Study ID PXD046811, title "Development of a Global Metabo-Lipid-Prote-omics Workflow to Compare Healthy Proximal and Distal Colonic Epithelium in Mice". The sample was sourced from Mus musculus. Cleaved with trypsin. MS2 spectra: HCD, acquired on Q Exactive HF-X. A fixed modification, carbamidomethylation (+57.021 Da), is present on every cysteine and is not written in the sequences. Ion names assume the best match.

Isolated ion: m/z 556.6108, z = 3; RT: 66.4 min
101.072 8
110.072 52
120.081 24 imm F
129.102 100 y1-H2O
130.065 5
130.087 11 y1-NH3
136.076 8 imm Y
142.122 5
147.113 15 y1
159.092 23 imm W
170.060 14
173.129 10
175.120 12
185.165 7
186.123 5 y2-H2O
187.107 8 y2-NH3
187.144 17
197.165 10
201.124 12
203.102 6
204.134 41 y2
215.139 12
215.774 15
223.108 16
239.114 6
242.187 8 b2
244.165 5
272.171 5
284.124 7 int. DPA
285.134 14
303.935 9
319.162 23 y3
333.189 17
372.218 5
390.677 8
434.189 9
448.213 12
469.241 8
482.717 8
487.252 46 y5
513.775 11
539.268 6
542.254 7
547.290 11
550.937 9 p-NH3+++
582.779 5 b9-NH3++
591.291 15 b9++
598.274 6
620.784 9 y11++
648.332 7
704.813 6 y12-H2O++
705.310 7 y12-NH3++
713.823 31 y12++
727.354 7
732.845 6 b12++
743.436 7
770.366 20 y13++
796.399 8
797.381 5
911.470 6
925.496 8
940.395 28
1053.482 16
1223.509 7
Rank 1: KLWGDRYFDPAN(deam)GK
Probability correct: 99%
Bonds covered: 7 of 13
Protein's organism: Mus musculus
Neutral mass: 1666.811 Da